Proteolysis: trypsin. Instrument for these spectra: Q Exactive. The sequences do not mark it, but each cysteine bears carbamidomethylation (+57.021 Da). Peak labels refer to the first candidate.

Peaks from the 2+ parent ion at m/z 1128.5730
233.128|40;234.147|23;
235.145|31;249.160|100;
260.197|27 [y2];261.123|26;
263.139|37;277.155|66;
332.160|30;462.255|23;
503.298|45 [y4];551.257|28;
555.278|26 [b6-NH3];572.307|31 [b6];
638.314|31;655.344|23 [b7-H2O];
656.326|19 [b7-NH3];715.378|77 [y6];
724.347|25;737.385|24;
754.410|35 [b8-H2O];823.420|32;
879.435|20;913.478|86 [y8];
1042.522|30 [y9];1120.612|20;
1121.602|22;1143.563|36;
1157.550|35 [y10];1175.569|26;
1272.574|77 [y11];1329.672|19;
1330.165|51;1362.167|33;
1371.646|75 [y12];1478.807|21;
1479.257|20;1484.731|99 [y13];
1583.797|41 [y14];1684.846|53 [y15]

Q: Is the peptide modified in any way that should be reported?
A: Negative.

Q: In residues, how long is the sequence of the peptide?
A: A total of 21 residues.

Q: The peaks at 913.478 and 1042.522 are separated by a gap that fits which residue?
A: The peaks are 129.044 apart, matching glutamate (E) with residue mass 129.043.

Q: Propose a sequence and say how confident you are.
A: {"SGVTNLTVLVDDEPTPDGWIK": 0.99}

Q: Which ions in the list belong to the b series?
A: b6.

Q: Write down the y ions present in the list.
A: y2, y4, y6, y8, y9, y10, y11, y12, y13, y14 and y15.

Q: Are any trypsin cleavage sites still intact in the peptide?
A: No missed cleavages.

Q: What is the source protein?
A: MABP domain-containing protein (FRAAL0413, Q0RTL0), residues 2 to 22.